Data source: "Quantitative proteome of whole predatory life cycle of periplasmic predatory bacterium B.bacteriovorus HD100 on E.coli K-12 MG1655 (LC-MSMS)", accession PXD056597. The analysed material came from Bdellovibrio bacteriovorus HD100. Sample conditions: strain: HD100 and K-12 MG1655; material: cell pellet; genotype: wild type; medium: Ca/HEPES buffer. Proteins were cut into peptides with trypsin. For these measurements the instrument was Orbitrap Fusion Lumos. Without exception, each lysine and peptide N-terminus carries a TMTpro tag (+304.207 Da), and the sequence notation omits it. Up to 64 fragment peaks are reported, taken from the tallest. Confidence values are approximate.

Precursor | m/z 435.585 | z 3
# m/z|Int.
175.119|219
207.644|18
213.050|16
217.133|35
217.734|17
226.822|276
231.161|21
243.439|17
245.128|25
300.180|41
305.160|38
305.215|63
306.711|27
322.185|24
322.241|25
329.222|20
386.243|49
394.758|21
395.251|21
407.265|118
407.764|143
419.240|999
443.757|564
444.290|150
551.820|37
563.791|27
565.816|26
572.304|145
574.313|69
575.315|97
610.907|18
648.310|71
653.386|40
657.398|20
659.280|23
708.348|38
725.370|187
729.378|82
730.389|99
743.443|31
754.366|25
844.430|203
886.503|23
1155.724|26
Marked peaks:
y1	175.119
y2	322.185
y3	419.240
y5	648.310
y7	844.430
b1^2+	231.161
b3^2+	329.222
b4^2+	386.243
b5	886.503
b5^2+	443.757
b7^2+	565.816
y2-NH3	305.160
internal PF-CO	217.133
internal PF	245.128
intact tag	305.215
Top candidate: RPVNDPFR
Conf.: very high, 99%
Modified residues: only the fixed ones | Intensity explained: 56% | Bond coverage: 6 of 7 | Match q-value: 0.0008 | Protein match: DUF3108 domain-containing protein (Bd1501, Q6MMX2) | Measured neutral mass: 1303.733 Da | Order not shown by the fragments: P2-V3